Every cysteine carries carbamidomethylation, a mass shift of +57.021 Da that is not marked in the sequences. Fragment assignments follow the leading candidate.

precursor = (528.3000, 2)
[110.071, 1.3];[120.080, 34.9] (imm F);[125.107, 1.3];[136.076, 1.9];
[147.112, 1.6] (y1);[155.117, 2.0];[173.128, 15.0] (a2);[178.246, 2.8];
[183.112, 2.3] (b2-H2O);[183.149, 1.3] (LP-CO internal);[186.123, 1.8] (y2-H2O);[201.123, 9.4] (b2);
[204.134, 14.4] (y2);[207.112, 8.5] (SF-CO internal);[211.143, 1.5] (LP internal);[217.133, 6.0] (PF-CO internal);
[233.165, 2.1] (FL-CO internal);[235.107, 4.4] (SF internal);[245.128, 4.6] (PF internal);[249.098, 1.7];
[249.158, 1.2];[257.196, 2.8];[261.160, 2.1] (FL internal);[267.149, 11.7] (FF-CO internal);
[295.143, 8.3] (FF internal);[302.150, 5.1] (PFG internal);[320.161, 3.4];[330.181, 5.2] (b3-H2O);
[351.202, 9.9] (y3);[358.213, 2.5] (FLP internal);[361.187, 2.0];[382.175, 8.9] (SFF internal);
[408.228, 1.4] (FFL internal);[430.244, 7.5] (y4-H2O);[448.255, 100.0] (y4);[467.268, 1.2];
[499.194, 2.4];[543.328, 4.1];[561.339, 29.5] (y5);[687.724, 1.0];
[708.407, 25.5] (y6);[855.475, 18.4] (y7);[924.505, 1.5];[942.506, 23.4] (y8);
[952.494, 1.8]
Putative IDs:
#1 LSFFLPFGK: secure
PTMs: none
Formula: C55H78N10O11
Mass error: +0.3 ppm
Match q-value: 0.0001
Observed mass: 1054.585 Da

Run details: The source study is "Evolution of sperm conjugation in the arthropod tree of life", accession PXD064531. Conditions of this sample: organism: Cuerna striata; material: spermatostyles (pooled from several males); extract: SDS-PAGE gel slice, in-gel tryptic digest; fraction: gel slice 3. The peptides come from proteins digested with trypsin. Analysis was carried out on Orbitrap Fusion Lumos.